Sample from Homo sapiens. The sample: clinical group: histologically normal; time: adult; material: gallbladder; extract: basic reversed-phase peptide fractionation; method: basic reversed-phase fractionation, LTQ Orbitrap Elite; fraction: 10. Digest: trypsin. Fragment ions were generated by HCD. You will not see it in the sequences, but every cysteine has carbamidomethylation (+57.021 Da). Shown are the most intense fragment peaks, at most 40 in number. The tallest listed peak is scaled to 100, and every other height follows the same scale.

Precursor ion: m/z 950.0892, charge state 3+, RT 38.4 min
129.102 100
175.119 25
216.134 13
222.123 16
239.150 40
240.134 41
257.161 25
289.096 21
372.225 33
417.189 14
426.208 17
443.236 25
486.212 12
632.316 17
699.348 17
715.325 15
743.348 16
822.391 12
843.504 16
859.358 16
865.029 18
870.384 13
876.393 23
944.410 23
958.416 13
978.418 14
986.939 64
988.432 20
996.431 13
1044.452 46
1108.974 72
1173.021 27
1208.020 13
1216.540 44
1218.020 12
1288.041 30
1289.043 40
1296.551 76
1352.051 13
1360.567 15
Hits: {"KQCSKEDGGGWWYNRCHAANPNGR": 0.99}
Mods: only the fixed ones | Molecular formula: C119H174N42O37S2 | Calculated monoisotopic mass: 2847.2466 Da | Protein: Fibrinogen beta chain (FGB, P02675) | Species: Homo sapiens | Neutral mass: 2847.246 Da
Peak labels:
- 175.119: y1
- 216.134: internal SK
- 222.123: y4++
- 239.150: b2-H2O
- 240.134: b2-NH3
- 257.161: b2
- 289.096: internal QC
- 417.189: b3
- 426.208: y4-NH3
- 443.236: y4
- 486.212: b4-H2O
- 632.316: b5
- 699.348: y7
- 715.325: y12++
- 743.348: b6-H2O
- 859.358: b7-NH3
- 876.393: b7
- 944.410: p-NH3+++
- 958.416: y16++
- 978.418: y17-NH3++
- 986.939: y17++
- 996.431: y9
- 1044.452: y18++
- 1108.974: y19++
- 1173.021: y20++
- 1208.020: y21-NH3++
- 1216.540: y21++
- 1288.041: y22-NH3++
- 1296.551: y22++
- 1352.051: y23-NH3++
- 1360.567: y23++